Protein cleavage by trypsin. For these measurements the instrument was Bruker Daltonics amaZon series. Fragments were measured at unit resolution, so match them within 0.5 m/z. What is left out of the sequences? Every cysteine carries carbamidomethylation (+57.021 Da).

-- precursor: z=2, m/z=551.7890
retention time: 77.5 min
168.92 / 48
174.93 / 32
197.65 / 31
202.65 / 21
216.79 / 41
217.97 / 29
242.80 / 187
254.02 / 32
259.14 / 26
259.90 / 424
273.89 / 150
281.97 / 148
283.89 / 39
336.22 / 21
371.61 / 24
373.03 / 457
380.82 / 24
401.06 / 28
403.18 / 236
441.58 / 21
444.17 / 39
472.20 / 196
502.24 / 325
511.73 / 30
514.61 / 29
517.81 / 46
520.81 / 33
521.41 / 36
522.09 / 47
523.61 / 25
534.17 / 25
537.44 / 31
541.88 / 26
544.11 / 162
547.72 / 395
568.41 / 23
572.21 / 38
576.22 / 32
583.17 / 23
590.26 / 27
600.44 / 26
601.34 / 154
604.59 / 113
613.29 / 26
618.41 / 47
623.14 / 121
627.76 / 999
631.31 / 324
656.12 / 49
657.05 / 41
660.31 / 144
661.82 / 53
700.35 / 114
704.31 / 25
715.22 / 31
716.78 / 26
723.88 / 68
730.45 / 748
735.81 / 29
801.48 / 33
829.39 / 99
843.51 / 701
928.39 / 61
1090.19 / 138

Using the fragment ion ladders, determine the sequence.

The neutral mass is 1101.563 Da for the 2+ precursor at m/z 551.7890.

y series, read from the C-terminus, beginning at water plus a proton (19.018):
y1 174.93: +155.91 = R
y3 403.18: +228.25 = possibly D + L/I, or E + V, or M + P, or N + N (order not shown)
y4 502.24: +99.06 = V
y5 631.31: +129.07 = E
y6 730.45: +99.14 = V
y7 843.51: +113.06 = L/I
Intact peptide (MH+) less the final y ion: 259.06 = possibly C(+57.02) + V, or K/Q + M (order not shown)

b series | from N-terminus | start H+ (1.007):
b2 259.90: +258.89 = possibly C(+57.02) + V, or K/Q + M (order not shown)
b3 373.03: +113.13 = L/I
b4 472.20: +99.17 = V
b5 601.34: +129.14 = E
b6 700.35: +99.01 = V
b7 829.39: +129.04 = E
b8 928.39: +99.00 = V
From the last b ion to the whole peptide (MH+, less water): 156.17 = R

The steps fix <258.89>LVEVEVR, where a mass stands for residues that they leave open. Each L may be isoleucine.

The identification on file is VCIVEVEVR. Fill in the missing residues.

The gap of 258.89 is VC[Carbamidomethyl], calculated 259.099.
Total: 1101.585 Da calculated, 1101.563 Da from the precursor.

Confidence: confident
Labelled peaks: 730.45 is y(6), 843.51 is y(7), 373.03 is b(3), 259.90 is b(2), 502.24 is y(4), 631.31 is y(5), 403.18 is y(3), 472.20 is b(4), 242.80 is y(4)-H2O²⁺, 601.34 is b(5), 700.35 is b(6), 829.39 is b(7), 928.39 is b(8), 174.93 is y(1), 613.29 is y(5)-H2O, 583.17 is b(5)-H2O